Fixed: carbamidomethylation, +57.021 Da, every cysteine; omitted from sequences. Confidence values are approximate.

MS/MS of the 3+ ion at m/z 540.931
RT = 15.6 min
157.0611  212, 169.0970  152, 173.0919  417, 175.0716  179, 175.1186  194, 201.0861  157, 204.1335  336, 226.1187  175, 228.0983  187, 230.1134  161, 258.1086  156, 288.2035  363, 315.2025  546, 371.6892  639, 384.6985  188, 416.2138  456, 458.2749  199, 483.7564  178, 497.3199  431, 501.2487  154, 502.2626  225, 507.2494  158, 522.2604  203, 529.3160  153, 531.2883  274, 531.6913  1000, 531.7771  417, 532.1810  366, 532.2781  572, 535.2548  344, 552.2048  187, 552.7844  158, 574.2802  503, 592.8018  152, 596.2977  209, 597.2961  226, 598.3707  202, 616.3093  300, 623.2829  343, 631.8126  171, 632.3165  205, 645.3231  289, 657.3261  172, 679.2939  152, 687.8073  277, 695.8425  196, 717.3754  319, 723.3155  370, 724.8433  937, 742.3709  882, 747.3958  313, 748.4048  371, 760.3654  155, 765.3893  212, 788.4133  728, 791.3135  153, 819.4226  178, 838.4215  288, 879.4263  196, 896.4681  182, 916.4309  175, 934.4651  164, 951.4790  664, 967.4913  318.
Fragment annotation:
y2: 204.1335
b2-H2O: 226.1187
y8++: 371.6892
y4: 416.2138
p-NH3+++: 535.2548
y6: 574.2802
y7: 645.3231
y8: 742.3709
b7: 879.4263
Proposed peptides:
1. DKYKDTQPASAPDGK - strong
Mods: none; Formula: C69H109N19O26; Intensity explained: 20%; Bond coverage: 5 of 14; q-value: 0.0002; Order not shown by the fragments: D1-Q7, S10-A11, P12-D13, G14-K15

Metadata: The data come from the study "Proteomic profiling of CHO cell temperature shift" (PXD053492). Species sampled: Cricetulus griseus. Peptides were generated by digestion with trypsin. Instrument and fragmentation method: Orbitrap Eclipse, HCD.